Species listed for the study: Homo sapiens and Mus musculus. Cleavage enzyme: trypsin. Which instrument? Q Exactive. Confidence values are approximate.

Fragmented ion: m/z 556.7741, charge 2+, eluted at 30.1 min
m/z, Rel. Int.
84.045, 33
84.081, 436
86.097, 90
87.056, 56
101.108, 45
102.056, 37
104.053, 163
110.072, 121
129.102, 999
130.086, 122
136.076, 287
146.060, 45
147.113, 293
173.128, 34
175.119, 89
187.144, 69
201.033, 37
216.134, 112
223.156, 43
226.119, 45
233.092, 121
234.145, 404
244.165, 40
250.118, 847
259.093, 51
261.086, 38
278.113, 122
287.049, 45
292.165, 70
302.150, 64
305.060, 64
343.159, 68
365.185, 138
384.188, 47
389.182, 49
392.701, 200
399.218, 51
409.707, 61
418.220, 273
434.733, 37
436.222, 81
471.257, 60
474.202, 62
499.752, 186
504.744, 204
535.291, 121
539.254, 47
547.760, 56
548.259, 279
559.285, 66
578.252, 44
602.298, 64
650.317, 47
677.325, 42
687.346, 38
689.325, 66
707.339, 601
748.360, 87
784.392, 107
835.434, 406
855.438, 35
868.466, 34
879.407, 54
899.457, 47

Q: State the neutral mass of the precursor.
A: First m/z − 1.00728, then × 2: 1111.534 Da.

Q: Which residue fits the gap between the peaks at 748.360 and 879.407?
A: A gap of 131.047 fits methionine (M), residue mass 131.040.

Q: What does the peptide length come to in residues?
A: It has 10 residues.

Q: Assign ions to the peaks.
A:
* 147.11 = y1
* 234.15 = y2
* 365.19 = y3
* 436.22 = y4
* 535.29 = y5
* 650.32 = y6
* 707.34 = y7
* 835.43 = y8
* 418.22 = y8^2+
* 499.75 = y9^2+
* 278.11 = b2
* 578.25 = b5
* 677.33 = b6
* 748.36 = b7
* 879.41 = b8
* 129.10 = y1-H2O
* 130.09 = y1-NH3
* 216.13 = y2-H2O
* 689.33 = y7-H2O
* 409.71 = y8-NH3^2+
* 261.09 = b2-NH3
* 389.18 = b3-NH3
* 87.06 = a1
* 250.12 = a2
* 548.26 = prec-NH3^2+
* 292.17 = int(YK)
* 302.15 = int(VAM)
* 343.16 = int(GDVA)
* 84.08 = K-NH3 immonium
* 101.11 = K immonium
* 104.05 = M immonium
* 136.08 = Y immonium

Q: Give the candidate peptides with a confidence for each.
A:
  NYKGDVAMSK | high, 99%

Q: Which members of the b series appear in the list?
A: b2, b5, b6, b7 and b8.

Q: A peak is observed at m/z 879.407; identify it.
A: The ion observed at m/z 879.407 is b8. It represents the first 8 residues (NYKGDVAM), charge 1+.

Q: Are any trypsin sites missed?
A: 1 missed: after K3.